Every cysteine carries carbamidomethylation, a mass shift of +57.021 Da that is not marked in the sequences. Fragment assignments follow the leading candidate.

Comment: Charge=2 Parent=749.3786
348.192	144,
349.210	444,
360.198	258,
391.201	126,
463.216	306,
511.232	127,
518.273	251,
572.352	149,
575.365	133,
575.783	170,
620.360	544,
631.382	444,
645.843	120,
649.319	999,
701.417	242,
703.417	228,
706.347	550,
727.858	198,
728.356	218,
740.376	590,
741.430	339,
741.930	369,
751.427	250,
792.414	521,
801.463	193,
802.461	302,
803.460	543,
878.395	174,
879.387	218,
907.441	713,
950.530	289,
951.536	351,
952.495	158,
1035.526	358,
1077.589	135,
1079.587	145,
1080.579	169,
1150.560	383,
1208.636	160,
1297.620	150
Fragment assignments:
m/z 348.19: b3
m/z 349.21: y3
m/z 391.20: int(FDK)
m/z 463.22: b4
m/z 518.27: y10 2+
m/z 575.78: y11 2+
m/z 620.36: y6
m/z 649.32: y12 2+
m/z 706.35: b6
m/z 740.38: prec-H2O 2+
m/z 792.41: y8
m/z 878.40: b8
m/z 907.44: y9
m/z 1035.53: y10
m/z 1150.56: y11
m/z 1297.62: y12
Candidate peptides:
1) SLFDKDGDGTITTK - 99%
Modified residues: none | Molecular formula: C64H104N16O25 | Theoretical neutral mass: 1496.7359 Da | Mass error: +4.5 ppm | Explained intensity: 53% | Backbone bonds with an ion: 7 of 13 | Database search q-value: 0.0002

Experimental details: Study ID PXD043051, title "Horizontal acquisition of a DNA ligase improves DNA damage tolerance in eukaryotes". The sample derives from Adineta vaga. Sample details: material: whole animal soluble protein extract. The peptides result from digestion with trypsin. The measurements were made on timsTOF Pro.